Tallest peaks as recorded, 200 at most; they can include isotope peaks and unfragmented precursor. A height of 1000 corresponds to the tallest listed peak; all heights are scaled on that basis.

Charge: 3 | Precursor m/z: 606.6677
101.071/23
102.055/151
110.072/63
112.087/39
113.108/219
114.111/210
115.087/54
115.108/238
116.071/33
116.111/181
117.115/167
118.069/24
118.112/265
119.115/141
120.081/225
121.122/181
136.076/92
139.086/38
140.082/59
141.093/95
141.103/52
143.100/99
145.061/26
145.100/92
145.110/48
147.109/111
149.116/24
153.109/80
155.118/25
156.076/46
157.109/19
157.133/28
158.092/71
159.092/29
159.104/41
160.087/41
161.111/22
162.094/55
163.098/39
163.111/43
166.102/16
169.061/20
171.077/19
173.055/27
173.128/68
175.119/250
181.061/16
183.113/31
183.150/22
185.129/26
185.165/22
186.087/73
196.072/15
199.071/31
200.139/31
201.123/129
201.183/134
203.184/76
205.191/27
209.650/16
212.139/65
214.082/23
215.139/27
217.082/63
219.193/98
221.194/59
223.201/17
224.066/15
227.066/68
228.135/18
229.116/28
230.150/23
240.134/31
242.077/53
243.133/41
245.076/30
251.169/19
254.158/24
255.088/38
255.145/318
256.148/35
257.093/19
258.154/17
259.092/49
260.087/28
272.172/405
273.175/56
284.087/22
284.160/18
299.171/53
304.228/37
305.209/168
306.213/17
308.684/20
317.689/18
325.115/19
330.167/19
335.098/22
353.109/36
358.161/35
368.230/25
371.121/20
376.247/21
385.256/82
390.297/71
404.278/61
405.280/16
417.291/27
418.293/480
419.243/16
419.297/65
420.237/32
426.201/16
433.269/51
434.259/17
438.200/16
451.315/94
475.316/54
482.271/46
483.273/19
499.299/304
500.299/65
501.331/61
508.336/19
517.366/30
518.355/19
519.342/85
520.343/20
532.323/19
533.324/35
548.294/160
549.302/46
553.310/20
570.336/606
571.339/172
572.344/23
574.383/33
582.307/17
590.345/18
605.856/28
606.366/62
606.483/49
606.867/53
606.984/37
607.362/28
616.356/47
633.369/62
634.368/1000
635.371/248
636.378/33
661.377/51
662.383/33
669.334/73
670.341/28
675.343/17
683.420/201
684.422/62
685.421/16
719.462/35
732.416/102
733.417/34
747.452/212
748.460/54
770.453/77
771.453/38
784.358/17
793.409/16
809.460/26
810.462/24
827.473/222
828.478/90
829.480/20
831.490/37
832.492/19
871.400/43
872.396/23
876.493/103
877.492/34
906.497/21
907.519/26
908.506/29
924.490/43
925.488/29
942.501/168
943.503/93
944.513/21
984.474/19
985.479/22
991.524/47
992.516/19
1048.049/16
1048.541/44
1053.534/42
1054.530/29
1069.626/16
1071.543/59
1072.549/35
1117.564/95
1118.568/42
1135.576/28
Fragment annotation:
| m/z | ion |
|---|---|
| 175.119 | y1+ |
| 272.172 | y2+ |
| 385.256 | y3+ |
| 499.299 | y4+ |
| 570.336 | y5+ |
| 683.420 | y6+ |
| 770.453 | y7+ |
| 827.473 | y8+ |
| 942.501 | y9+ |
| 1071.543 | y10+ |
| 418.293 | b1+ |
| 519.342 | b2+ |
| 634.368 | b3+ |
| 747.452 | b4+ |
| 876.493 | b5+ |
| 991.524 | b6+ |
| 1048.541 | b7+ |
| 1135.576 | b8+ |
| 157.109 | y1-H2O+ |
| 158.092 | y1-NH3+ |
| 255.145 | y2-NH3+ |
| 368.230 | y3-NH3+ |
| 482.271 | y4-NH3+ |
| 553.310 | y5-NH3+ |
| 809.460 | y8-H2O+ |
| 924.490 | y9-H2O+ |
| 1053.534 | y10-H2O+ |
| 501.331 | b2-H2O+ |
| 616.356 | b3-H2O+ |
| 1117.564 | b8-H2O+ |
| 390.297 | a1+ |
| 719.462 | a4+ |
| 145.061 | GS internal |
| 157.133 | LA-CO internal |
| 173.055 | N[+0.9840]G internal |
| 173.128 | SL-CO internal |
| 183.113 | SL-H2O internal |
| 185.129 | LA internal |
| 186.087 | AN internal |
| 199.071 | TD-H2O internal |
| 200.139 | NI-CO internal |
| 201.123 | SL internal |
| 215.139 | IE-CO internal |
| 217.082 | TD internal |
| 227.066 | EN[+0.9840]-H2O internal |
| 228.135 | NI internal |
| 229.116 | DI internal |
| 242.077 | N[+0.9840]GS-H2O internal |
| 243.133 | IE internal |
| 245.076 | EN[+0.9840] internal |
| 260.087 | N[+0.9840]GS internal |
| 299.171 | LAN internal |
| 330.167 | TDI internal |
| 358.161 | DIE internal |
| 102.055 | immonium E |
| 112.087 | immonium R-NH3 |
| 113.108 | tag reporter |
| 114.111 | tag reporter |
| 115.108 | tag reporter |
| 116.111 | tag reporter |
| 117.115 | tag reporter |
| 118.112 | tag reporter |
| 119.115 | tag reporter |
| 121.122 | tag reporter |
| 256.148 | y2-NH3+ 13C |
| 273.175 | y2+ 13C |
| 419.297 | b1+ 13C |
| 483.273 | y4-NH3+ 13C |
| 500.299 | y4+ 13C |
| 520.343 | b2+ 13C |
| 571.339 | y5+ 13C |
| 572.344 | y5+ 13C2 |
| 635.371 | b3+ 13C |
| 636.378 | b3+ 13C2 |
| 684.422 | y6+ 13C |
| 685.421 | y6+ 13C2 |
| 748.460 | b4+ 13C |
| 771.453 | y7+ 13C |
| 810.462 | y8-H2O+ 13C |
| 828.478 | y8+ 13C |
| 829.480 | y8+ 13C2 |
| 877.492 | b5+ 13C |
| 925.488 | y9-H2O+ 13C |
| 943.503 | y9+ 13C |
| 944.513 | y9+ 13C2 |
| 1054.530 | y10-H2O+ 13C |
| 1072.549 | y10+ 13C |
| 1118.568 | b8-H2O+ 13C |
Peptide candidates:
#1 [+304.2054]-ITDIEN[+0.9840]GSLANIPR (secure)
Elemental formula: C71[13C]7H132N21[15N]O27
Precursor mass error: -1.4 ppm
Matched intensity: 67%
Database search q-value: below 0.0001
Protein: Asporin (ASPN, Q9BXN1)
Position in protein: 277-290

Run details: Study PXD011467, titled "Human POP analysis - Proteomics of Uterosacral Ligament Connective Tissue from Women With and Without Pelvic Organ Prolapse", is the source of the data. Taxonomy: Homo sapiens. Tissue ground in liquid nitrogen, extracted in SDS/DTT/Tris buffer at 95 °C with sonication, tryptic digestion, iTRAQ labelling, LC-MS/MS on a Q Exactive. Recorded for this sample: material: uterosacral ligament connective tissue. The peptides result from digestion with trypsin. Spectrometer: Q Exactive.